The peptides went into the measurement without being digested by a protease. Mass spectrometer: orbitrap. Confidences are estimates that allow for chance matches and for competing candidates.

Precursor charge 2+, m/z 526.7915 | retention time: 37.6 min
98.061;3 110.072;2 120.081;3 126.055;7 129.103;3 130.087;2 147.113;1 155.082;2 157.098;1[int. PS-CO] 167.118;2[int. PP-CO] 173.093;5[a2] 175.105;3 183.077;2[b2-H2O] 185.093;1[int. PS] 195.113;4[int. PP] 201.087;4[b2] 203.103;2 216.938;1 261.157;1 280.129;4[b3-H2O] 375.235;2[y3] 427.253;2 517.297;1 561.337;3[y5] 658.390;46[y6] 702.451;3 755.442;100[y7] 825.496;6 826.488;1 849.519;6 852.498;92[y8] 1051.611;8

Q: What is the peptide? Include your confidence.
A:
- EAPPPSVVTR [0.99]

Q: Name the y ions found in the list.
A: y3, y5, y6, y7 and y8.

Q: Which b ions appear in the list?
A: b2.

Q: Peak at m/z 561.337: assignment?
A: Identity of m/z 561.337: y5 - the last 5 residues (SVVTR), charge 1+.